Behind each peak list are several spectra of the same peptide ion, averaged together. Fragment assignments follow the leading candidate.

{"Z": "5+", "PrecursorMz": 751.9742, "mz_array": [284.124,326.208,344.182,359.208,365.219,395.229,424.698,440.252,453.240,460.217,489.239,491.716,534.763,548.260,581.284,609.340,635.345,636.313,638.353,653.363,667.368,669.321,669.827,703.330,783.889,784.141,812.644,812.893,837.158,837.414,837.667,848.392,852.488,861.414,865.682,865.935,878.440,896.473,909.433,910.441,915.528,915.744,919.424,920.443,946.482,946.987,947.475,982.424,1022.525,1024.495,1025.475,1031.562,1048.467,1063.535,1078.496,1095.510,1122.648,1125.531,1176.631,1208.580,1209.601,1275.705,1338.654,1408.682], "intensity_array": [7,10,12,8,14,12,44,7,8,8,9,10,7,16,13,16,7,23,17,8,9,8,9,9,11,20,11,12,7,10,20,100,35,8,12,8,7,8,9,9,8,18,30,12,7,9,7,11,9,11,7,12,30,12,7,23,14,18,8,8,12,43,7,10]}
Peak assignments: y3 +FMR = 453.240; y5 +GA = 581.284; y8 +DTL = 910.441; y9 +N = 1024.495; y10 +T = 1125.531; y15++ = 861.414; y17++ +AV = 946.482; b4 = 395.229; b6 +VD = 609.340; b12++ = 653.363; y17++ isotope = 946.987; y17++ 2nd isotope = 947.475
Best hit: E[Glu->pyro-Glu]AVLVDIRDPQSFAM[Oxidation]GHAVQAFHLTNDTLGAFMR - strong
Mods: cyclisation to pyroglutamate on E1 and oxidation on M15
Calculated mass: 3754.8348 Da
Backbone bonds with an ion: 10 of 33
Source protein: Thiosulfate sulfurtransferase GlpE (glpE, P0A6V5)
Residues: 20-53

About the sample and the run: Sample source (organism): Escherichia coli. Fragmentation was carried out by HCD.